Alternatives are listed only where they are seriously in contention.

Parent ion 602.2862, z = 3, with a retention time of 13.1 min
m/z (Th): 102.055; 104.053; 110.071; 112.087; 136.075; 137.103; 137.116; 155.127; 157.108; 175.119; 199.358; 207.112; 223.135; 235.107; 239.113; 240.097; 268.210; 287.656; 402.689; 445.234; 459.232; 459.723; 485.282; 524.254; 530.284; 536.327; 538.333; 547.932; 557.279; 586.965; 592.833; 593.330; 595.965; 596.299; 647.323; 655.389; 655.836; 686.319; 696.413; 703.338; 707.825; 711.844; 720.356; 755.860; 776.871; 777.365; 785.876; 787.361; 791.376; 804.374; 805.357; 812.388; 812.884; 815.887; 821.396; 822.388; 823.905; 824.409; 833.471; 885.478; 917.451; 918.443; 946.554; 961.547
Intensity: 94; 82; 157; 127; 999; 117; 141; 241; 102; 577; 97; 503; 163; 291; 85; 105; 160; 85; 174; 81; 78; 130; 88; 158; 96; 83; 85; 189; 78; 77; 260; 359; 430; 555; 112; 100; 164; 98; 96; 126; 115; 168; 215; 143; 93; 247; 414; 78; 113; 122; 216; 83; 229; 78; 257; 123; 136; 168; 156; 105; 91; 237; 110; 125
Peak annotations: 102.06 (imm E), 104.05 (imm M), 110.07 (imm H), 112.09 (imm R-NH3), 136.08 (imm Y), 157.11 (y1-H2O), 175.12 (y1), 207.11 (a2), 223.14 (y3++), 235.11 (b2), 287.66 (y4++), 524.25 (y12+++), 530.28 (y8++), 547.93 (y13+++), 557.28 (y4-NH3), 647.32 (y10-NH3++), 655.84 (y10++), 686.32 (y5-NH3), 711.84 (y11-NH3++), 720.36 (y11++), 776.87 (y12-H2O++), 777.37 (y12-NH3++), 785.88 (y12++), 812.39 (y13-H2O++), 812.88 (y13-NH3++), 821.40 (y13++)
What it could be:
1. YAMENHSLREENRR, very strong
PTMs: none
Formula: C73H117N27O25S
Calculated mass: 1803.8435 Da
Intensity explained: 50%
Protein: Kinesin-like protein KIF15 (KIF15, Q9NS87)

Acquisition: Sample organism: Homo sapiens. The sample: strain: HEK293; material: cells; extract: total proteome; method: SILAC labelling; fraction: 02. Proteolysis was carried out with trypsin. MS/MS fragmentation: HCD.